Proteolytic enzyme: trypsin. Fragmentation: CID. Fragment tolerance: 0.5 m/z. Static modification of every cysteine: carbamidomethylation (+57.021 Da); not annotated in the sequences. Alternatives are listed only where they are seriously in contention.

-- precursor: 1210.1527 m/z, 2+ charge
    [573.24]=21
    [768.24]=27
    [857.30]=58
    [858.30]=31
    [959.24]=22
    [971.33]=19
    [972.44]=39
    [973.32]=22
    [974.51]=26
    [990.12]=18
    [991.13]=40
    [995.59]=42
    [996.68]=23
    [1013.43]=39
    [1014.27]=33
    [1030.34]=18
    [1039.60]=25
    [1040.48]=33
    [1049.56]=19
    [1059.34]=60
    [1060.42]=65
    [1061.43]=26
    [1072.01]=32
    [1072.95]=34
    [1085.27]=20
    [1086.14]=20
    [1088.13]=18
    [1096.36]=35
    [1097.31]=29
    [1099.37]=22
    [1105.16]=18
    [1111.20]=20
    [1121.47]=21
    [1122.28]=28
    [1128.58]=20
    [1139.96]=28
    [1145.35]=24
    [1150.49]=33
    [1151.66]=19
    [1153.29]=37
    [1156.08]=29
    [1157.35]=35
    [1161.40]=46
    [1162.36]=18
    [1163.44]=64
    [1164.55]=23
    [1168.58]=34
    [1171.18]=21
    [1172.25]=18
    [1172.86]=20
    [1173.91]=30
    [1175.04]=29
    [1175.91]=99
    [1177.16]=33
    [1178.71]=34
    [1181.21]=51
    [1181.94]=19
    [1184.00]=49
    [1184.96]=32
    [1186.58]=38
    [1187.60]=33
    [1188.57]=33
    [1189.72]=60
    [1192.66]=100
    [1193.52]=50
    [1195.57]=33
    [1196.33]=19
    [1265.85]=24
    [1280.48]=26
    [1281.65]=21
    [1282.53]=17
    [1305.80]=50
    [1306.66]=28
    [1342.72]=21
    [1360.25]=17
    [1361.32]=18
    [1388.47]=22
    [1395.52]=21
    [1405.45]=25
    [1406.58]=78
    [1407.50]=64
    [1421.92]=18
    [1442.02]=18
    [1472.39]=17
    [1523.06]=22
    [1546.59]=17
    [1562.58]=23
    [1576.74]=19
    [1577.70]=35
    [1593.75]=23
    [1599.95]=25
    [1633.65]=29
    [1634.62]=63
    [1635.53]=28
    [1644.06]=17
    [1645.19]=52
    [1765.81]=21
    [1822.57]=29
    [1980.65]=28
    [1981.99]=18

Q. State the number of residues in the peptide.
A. 25 amino acid residues.

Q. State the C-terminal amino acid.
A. It is lysine (K).

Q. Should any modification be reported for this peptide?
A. None to report.

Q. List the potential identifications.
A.
1) AGVLVGTGMGGLTVFSDGVQALIEK 0.99

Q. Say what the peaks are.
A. 1406.58 y13, 1407.50 y13 iso1, 1059.34 y10, 857.30 y8, 1305.80 y12, 972.44 y9, 1013.43 b12, 1096.36 y22++ or b13-H2O, 1195.57 b14-H2O, 858.30 y8 iso1, 1633.65 y16, 1306.66 y12 iso1, 768.24 b9-H2O, 1562.58 b17, 973.32 y9 iso1, 1342.72 b15-H2O, 573.24 y5, 1576.74 y15